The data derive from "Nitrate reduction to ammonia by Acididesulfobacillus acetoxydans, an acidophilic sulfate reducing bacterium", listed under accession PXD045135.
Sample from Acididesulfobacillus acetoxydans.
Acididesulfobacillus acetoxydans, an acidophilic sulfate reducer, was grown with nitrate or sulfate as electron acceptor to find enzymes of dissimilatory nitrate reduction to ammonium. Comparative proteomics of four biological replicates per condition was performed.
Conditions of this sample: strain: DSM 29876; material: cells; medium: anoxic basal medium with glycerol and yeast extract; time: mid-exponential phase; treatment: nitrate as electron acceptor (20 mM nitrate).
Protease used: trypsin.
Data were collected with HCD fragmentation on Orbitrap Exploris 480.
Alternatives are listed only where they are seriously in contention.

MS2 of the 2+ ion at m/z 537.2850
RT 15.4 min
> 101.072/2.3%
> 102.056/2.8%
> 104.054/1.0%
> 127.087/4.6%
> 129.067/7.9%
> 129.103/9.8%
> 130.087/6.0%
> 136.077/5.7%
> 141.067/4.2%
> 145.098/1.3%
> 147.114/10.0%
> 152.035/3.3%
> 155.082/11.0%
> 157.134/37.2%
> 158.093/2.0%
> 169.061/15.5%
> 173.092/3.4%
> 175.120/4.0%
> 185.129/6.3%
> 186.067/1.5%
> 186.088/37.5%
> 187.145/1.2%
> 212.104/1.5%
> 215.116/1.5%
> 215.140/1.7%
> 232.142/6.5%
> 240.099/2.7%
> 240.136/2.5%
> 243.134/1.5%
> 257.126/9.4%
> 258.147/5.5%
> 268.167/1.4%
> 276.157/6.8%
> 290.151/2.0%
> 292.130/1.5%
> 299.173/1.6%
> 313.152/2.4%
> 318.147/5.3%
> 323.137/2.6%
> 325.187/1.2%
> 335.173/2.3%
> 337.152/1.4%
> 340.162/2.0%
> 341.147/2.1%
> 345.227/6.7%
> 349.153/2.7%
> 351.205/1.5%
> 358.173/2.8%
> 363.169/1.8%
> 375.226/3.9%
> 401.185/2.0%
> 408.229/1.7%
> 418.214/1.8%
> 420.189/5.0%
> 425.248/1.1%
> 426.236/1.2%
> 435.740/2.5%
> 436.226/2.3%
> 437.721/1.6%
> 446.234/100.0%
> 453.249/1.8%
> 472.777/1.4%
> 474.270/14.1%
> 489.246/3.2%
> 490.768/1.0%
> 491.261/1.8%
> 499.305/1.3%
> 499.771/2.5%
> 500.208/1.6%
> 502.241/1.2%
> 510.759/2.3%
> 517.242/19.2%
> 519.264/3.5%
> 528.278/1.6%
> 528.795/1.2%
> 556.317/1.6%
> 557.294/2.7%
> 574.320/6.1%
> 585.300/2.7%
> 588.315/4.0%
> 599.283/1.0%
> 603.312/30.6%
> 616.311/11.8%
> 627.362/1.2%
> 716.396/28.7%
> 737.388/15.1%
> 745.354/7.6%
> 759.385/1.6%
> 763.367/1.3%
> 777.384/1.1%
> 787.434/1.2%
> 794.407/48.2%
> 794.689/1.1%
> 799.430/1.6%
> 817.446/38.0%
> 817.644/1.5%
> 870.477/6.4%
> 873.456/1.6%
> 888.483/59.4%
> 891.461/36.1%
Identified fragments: 175.120 y1 +R | 232.142 y2 +G | 345.227 y3 +I | 474.270 y4 +E | 603.312 y5 +E | 716.396 y6 +L | 817.446 y7 +T | 888.483 y8 +A | 186.088 b2 +GQ | 257.126 b3 +A | 358.173 b4 +T | 215.116 y2-NH3 | 585.300 y5-H2O | 799.430 y7-H2O | 870.477 y8-H2O | 435.740 y8-H2O++ | 499.771 y9-H2O++ | 169.061 b2-NH3 | 240.099 b3-NH3 | 340.162 b4-H2O | 341.147 b4-NH3 | 453.249 b5-H2O | 158.093 a2 | 528.278 precursor-H2O++ | 101.072 Imm-Q | 102.056 Imm-E
Best hit: GQATLEEIGR (prob. 0.99)
Share of listed intensity explained: 38%
Cleavages seen: 8 of 9
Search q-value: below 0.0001
Protein's organism: Acididesulfobacillus acetoxydans
Order not fixed by the main ion series: G1-Q2